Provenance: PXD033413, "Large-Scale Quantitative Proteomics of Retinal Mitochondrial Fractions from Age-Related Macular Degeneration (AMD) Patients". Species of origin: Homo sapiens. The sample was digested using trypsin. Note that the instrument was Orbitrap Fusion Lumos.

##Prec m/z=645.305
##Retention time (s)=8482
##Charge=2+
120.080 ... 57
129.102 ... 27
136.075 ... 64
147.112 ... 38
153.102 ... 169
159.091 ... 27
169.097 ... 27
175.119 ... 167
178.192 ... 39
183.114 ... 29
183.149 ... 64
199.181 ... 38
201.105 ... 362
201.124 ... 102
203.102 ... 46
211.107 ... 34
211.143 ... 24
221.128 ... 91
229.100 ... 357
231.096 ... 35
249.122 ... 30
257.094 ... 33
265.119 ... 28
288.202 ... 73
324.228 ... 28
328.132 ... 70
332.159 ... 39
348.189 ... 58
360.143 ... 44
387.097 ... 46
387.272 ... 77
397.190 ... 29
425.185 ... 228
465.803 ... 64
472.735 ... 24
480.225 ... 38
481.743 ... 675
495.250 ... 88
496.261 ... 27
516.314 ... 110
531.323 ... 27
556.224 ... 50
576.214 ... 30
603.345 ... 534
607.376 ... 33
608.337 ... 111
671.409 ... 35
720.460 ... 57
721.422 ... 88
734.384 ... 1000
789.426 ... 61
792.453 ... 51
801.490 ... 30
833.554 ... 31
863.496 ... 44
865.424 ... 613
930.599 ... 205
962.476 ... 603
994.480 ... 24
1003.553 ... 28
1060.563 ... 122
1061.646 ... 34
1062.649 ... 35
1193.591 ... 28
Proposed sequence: C(pyrocam)LAPMMSEVIR (75%)
Matched peaks: y1 175.119; y2 288.202; y3 387.272; y4 516.314; y5 603.345; y6 734.384; y7 865.424; y8 962.476; y8++ 481.743; b2 257.094; b3 328.132; b4 425.185; b5 556.224; y8-H2O++ 472.735; a2 229.100; a4 397.190; internal-AP 169.097; internal-PMM 360.143; internal-PMMSE 576.214